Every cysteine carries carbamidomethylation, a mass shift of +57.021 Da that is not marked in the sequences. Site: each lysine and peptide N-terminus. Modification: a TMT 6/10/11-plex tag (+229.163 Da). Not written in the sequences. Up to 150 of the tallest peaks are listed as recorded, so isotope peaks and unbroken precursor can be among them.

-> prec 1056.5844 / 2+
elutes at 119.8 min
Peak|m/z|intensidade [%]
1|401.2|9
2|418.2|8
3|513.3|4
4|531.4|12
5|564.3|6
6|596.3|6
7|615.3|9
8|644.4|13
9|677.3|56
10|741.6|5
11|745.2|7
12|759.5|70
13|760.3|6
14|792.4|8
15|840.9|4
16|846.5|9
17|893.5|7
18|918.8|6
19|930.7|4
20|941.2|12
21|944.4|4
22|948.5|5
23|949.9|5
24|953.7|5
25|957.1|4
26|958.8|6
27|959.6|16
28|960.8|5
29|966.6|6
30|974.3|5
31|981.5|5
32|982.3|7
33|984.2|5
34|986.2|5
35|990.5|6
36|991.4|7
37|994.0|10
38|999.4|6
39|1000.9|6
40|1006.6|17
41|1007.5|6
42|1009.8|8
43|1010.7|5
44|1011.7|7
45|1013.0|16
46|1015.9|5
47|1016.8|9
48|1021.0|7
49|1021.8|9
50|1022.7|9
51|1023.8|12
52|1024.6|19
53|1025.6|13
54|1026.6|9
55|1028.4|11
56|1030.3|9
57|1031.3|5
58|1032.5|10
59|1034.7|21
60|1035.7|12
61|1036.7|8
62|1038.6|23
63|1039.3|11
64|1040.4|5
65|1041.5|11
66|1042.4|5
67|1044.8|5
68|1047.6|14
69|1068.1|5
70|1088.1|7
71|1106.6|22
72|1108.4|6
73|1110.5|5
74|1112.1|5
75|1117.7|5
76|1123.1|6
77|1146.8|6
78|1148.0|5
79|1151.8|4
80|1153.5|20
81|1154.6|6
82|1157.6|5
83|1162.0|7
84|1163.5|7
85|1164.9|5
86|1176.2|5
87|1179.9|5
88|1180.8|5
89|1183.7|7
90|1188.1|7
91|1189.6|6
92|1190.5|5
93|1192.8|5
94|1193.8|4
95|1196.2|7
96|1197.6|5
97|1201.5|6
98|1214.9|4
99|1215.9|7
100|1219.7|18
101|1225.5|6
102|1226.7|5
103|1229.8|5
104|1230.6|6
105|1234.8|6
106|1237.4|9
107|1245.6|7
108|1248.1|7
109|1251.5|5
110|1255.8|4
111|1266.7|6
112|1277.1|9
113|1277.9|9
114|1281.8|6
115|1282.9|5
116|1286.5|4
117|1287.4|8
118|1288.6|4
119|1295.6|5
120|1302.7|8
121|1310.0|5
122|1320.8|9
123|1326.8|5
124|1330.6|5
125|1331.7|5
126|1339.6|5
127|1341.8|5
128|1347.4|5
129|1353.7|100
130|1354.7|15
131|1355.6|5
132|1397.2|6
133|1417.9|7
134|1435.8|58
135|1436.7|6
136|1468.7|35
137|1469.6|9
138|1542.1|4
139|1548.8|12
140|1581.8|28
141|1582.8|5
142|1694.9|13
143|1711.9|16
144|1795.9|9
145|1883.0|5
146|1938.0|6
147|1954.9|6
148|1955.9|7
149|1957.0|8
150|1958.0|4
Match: STLIN(deam)SLFLTDLYPER
P(correct): 0.99
Other contenders: none close
Elemental formula: C94[13C]4H155N20[15N]O30
Monoisotopic mass: 2111.1353 Da
Explained intensity: 46%
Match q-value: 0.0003
Source protein: Septin-2 (SEPTIN2, Q15019)
Protein's organism: Homo sapiens
Precursor neutral mass: 2111.154 Da
Order not fixed by the main ion series: P14-E15
Peak labels: 401.2: y3, 418.2: b2, 513.3: b3-H2O, 531.4: b3, 564.3: y4, 644.4: b4, 677.3: y5, 759.5: b5, 760.3: b5 13C, 792.4: y6, 846.5: b6, 893.5: y7, 959.6: b7, 1006.6: y8, 1007.5: y8 13C, 1047.6: precursor-H2O++, 1106.6: b8, 1153.5: y9, 1154.6: y9 13C, 1219.7: b9, 1266.7: y10, 1302.7: b10-H2O, 1320.8: b10, 1353.7: y11, 1354.7: y11 13C, 1435.8: b11, 1436.7: b11 13C, 1468.7: y12, 1469.6: y12 13C, 1548.8: b12, 1581.8: y13, 1582.8: y13 13C, 1694.9: y14, 1711.9: b13, 1795.9: y15, 1938.0: b15

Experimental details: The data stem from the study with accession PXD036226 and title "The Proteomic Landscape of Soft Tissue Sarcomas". Sample species: Homo sapiens. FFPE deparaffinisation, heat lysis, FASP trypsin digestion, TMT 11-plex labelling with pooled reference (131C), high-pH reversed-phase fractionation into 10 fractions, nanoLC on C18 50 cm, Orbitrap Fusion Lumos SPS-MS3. Sample details: material: formalin-fixed paraffin-embedded tumour tissue; clinical group: soft tissue sarcoma; mixed: 10 sarcoma patient samples plus pooled reference; fraction: high-pH fraction 05. The digestion used trypsin. Spectra from Orbitrap Fusion Lumos, fragmentation method CID. Fragment m/z values are accurate only to about 0.5.